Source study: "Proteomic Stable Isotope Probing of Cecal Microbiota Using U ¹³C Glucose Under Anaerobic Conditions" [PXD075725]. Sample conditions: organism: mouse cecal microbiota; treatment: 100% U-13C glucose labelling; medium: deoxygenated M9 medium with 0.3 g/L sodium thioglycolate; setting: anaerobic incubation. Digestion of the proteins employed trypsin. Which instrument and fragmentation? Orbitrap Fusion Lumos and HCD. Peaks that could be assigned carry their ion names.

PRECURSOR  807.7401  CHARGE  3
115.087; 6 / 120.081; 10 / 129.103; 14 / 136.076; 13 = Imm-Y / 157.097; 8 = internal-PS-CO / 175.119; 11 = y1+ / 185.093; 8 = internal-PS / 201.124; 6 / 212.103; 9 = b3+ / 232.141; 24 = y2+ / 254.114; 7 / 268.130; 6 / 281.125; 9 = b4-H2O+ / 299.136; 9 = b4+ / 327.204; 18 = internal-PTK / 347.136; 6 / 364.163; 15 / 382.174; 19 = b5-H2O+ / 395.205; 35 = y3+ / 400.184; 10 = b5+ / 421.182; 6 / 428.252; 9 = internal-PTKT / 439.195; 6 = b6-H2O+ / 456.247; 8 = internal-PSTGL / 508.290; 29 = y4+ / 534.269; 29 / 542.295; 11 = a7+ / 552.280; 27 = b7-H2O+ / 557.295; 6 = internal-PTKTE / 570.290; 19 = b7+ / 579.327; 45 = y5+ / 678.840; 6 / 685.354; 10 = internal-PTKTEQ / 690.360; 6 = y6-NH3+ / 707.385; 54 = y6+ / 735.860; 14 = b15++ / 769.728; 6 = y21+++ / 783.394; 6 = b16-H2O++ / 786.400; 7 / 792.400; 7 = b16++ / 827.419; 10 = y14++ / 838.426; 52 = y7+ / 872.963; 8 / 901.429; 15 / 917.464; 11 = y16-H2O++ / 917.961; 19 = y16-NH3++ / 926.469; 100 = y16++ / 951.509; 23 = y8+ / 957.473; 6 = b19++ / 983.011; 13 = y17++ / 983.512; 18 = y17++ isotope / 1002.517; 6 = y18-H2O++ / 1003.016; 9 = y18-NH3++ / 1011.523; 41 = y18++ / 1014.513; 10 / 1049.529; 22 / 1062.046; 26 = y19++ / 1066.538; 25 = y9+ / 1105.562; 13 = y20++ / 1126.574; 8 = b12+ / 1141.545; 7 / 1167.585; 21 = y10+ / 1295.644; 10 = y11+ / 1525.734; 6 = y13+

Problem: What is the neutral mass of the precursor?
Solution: (m/z − 1.00728) × 3 = 2420.198 Da.

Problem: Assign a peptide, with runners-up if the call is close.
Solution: GGPSTGLPTKTEQTDLMQALYGR - 99%